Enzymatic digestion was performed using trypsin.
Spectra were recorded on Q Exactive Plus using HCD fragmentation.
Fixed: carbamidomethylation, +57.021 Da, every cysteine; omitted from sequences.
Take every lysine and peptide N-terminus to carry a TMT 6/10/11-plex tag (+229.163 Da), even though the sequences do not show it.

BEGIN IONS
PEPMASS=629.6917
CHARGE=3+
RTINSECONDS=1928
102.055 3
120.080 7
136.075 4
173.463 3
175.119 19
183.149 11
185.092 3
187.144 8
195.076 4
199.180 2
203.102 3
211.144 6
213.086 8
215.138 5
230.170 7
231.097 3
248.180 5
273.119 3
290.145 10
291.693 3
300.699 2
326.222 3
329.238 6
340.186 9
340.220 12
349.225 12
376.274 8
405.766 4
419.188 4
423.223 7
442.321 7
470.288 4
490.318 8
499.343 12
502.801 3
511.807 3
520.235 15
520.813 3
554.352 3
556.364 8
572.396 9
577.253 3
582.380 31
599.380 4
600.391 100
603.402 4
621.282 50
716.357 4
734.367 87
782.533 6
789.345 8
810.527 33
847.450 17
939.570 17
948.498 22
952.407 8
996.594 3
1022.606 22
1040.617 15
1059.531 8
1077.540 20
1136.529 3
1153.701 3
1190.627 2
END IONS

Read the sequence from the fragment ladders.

Precursor m/z 629.6917 at 3+ works out to 1886.053 Da neutral mass.

y series | from C-terminus | start H2O + H+ (19.018):
y1 175.119: +156.101 = R
y2 290.145: +115.026 = D
y3 419.188: +129.043 = E
y4 520.235: +101.047 = T
y5 621.282: +101.047 = T
y6 734.367: +113.085 = L/I
y7 847.450: +113.083 = L/I
y8 948.498: +101.048 = T
y9 1077.540: +129.042 = E
y10 1190.627: +113.087 = L/I
Whole peptide (MH+) minus the last y ion: 696.43 = an unread stretch

b ions read from the N-terminal end; the starting point is a proton (1.007):
b1 329.238: +328.231 = V with the terminal +229.16
b2 442.321: +113.083 = L/I
b3 499.343: +57.022 = G
b4 600.391: +101.048 = T
b6 810.527: +210.136 = a gap consistent with L/I + P
b7 939.570: +129.043 = E
b8 1040.617: +101.047 = T
b9 1153.701: +113.084 = L/I

Across the two ladders, b 600.391 to the complement of y 1190.627: 97.05 = P

For the matched peptide, VLGTPIETIITTEDR, the calculated mass is 1886.056 Da. The ladders do not distinguish L from I.

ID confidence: high
Annotated peaks: 102.055 imm. E, 175.119 y1, 183.149 int(PI-CO), 185.092 int(TT-H2O), 187.144 int(TI-CO), 203.102 int(TT), 211.144 int(PI), 213.086 int(ET-H2O), 215.138 int(TI), 230.170 cleaved tag, 231.097 int(ET), 273.119 y2-NH3, 290.145 y2, 329.238 b1, 340.186 int(PIE), 419.188 y3, 442.321 b2, 499.343 b3, 520.235 y4, 572.396 a4, 582.380 b4-H2O, 600.391 b4, 621.282 y5, 716.357 y6-H2O, 734.367 y6, 782.533 a6, 810.527 b6, 847.450 y7, 939.570 b7, 948.498 y8, 1022.606 b8-H2O, 1040.617 b8, 1059.531 y9-H2O, 1077.540 y9, 1153.701 b9, 1190.627 y10